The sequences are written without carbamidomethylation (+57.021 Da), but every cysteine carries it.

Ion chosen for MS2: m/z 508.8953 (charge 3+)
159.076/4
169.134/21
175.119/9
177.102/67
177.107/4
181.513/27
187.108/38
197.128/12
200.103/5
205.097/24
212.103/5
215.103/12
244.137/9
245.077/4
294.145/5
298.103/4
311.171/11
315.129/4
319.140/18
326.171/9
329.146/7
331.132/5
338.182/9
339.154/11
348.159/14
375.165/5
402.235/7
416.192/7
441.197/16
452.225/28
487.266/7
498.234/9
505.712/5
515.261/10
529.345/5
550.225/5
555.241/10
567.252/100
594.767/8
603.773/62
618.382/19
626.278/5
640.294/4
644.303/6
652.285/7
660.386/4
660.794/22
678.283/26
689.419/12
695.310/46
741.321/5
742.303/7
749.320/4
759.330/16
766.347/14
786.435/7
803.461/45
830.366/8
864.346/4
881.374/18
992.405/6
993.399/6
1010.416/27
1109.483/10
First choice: GFNPVEDAQDNYR
Confidence in the match: very strong
Also possible: none found
PTMs: none
Monoisotopic mass: 1523.6641 Da
Precursor error: -0.0 ppm
Intensity explained: 77%
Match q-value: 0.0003
Organism: Chlamydomonas reinhardtii
Precursor neutral mass: 1523.664 Da
Residues the ladder does not order: G1-F2
Fragment annotation:
175.12: y1
338.18: y2
452.23: y3
567.25: y4
695.31: y5
348.16: y5 2+
766.35: y6
881.37: y7
1010.42: y8
505.71: y8 2+
1109.48: y9
555.24: y9 2+
603.77: y10 2+
660.79: y11 2+
205.10: b2
319.14: b3
416.19: b4
515.26: b5
644.30: b6
759.33: b7
830.37: b8
550.23: y4-NH3
678.28: y5-NH3
339.15: y5-H2O 2+
749.32: y6-NH3
375.17: y6-NH3 2+
864.35: y7-NH3
992.41: y8-H2O
993.40: y8-NH3
594.77: y10-H2O 2+
652.29: y11-NH3 2+
498.23: b5-NH3
741.32: b7-H2O
742.30: b7-NH3
177.10: a2
487.27: a5
169.13: int. PV-CO
197.13: int. PV
200.10: int. AQ
212.10: int. NP
245.08: int. ED
311.17: int. NPV
315.13: int. DAQ
326.17: int. PVE
441.20: int. PVED
640.29: int. PVEDAQ

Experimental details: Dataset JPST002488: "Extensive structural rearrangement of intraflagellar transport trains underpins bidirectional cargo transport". Origin (species): Chlamydomonas reinhardtii. Deciliated cilia cross-linked in situ with 1 mM DSSO, acetone precipitated, reduced, alkylated, digested with trypsin/LysC, C18 desalted, fractionated by Superdex 30 size exclusion chromatography; Orbitrap Eclipse LC-MS with FAIMS at several compensation voltages. Digest: trypsin. Spectra were acquired on Orbitrap Eclipse.